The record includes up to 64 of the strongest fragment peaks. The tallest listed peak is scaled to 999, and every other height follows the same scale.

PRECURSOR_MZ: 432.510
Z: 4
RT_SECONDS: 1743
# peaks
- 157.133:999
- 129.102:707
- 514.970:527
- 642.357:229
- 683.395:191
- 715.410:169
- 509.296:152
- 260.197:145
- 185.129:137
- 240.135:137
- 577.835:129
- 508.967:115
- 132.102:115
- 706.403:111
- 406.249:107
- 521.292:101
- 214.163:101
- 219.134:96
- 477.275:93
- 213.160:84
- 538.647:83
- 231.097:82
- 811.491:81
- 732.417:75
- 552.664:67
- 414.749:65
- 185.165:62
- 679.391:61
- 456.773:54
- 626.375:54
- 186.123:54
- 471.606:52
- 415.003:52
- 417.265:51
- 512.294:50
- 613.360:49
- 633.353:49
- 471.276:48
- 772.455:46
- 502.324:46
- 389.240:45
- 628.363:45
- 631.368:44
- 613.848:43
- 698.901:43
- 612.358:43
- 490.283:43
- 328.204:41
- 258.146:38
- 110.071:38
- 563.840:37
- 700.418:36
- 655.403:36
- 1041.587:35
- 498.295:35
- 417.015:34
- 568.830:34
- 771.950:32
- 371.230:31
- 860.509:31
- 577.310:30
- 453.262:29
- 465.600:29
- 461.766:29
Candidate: AIGKARQAAKTEIEKL
Conf.: 0.99
Runners-up: none
Modifications: none | Chemical formula: C75H135N23O23 | Intensity explained: 40% | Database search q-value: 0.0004 | Protein match: Proteasome subunit alpha type-3 (PSMA3, P25788) | Protein's organism: Homo sapiens | Observed mass: 1726.011 Da | Order not shown by the fragments: G3-K4, A5-A9
Marked peaks:
y1 132.102
a2 157.133
b2 185.129
y2 260.197
y3-H2O 371.230
y3 389.240
y15^4 414.749
y15^4 iso1 415.003
y12^3 453.262
y4 502.324
y14^3 514.970
y15^3 552.664
b12^2 613.360
y5 631.368
y12^2 679.391
y6 732.417
y14^2 771.950
y14^2 iso1 772.455
y7 860.509

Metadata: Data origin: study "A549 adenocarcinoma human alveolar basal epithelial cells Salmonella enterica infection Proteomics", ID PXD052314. Species listed for the study: Escherichia coli and Homo sapiens. The study asks whether proteasome-derived peptides act as antimicrobial defense peptides and how proteasome composition changes during bacterial infection. A549 lung epithelial cells were infected with Salmonella enterica for 1 or 4 hours in triplicate and analysed by whole-cell shotgun proteomics, peptidomics of proteasome-derived peptides (MAPP) and proteasome pull-down proteomics. The sample: strain: A549; material: cells. Digestion: none; peptides measured without protease treatment. Note that the data were acquired on Orbitrap Exploris 480 with HCD fragmentation.